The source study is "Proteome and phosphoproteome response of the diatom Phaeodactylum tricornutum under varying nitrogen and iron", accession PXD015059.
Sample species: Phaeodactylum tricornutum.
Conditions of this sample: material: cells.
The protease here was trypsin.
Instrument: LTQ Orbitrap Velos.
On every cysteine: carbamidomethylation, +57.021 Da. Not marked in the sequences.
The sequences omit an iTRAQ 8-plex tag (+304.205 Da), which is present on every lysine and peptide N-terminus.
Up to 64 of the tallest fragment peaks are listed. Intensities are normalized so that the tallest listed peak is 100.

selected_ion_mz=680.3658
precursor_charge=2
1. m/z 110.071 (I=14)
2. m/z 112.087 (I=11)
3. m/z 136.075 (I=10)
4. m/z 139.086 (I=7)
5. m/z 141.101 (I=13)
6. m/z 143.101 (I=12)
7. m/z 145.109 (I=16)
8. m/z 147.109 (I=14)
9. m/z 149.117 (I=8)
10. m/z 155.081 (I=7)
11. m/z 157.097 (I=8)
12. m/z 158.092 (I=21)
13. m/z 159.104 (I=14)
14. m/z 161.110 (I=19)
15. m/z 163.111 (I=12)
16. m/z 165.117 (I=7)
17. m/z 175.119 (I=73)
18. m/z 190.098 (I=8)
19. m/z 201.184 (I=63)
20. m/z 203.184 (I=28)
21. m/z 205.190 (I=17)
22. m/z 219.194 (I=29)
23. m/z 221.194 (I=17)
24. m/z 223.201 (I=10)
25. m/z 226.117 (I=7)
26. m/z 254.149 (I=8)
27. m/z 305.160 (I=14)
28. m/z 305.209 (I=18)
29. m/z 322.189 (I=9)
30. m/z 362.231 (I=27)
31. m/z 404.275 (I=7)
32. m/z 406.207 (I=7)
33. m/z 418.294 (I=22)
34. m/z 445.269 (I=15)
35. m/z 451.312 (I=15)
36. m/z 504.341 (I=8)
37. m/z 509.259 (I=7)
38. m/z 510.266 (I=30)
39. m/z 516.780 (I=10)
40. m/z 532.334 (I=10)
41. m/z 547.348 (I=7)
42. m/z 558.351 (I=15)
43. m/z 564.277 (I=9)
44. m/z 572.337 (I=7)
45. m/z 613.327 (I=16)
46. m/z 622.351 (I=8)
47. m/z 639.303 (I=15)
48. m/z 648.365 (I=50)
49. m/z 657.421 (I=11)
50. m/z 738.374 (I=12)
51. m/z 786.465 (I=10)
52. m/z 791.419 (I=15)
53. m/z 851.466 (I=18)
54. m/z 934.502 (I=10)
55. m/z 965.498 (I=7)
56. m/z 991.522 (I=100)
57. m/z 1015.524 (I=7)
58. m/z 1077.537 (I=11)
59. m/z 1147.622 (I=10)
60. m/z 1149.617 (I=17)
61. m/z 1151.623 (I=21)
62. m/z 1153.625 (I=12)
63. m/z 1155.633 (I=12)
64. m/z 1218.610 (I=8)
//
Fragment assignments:
| m/z | ion |
|---|---|
| 175.119 | y1 |
| 322.189 | y2 |
| 510.266 | y4 |
| 639.303 | y5 |
| 738.374 | y6 |
| 851.466 | y7 |
| 362.231 | b1 |
| 622.351 | b3 |
| 158.092 | y1-NH3 |
| 305.160 | y2-NH3 |
| 406.207 | y3-NH3 |
| 934.502 | y8-CH4SO |
| 445.269 | b2-CH4SO |
| 558.351 | b3-CH4SO |
| 657.421 | b4-CH4SO |
| 786.465 | b5-CH4SO |
| 648.365 | p-CH4SO 2+ |
| 112.087 | R-NH3 immonium |
| 305.209 | cleaved tag |
First choice: GM[Oxidation]LVESTFR
Confidence: confident
Theoretical neutral mass: 1358.7171 Da | Mass error: -0.0 ppm | Share of listed intensity explained: 35% | Cleavages seen: 7 of 8 | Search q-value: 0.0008 | Protein's organism: Phaeodactylum tricornutum | Observed mass: 1358.717 Da | Residues the ladder does not order: S6-T7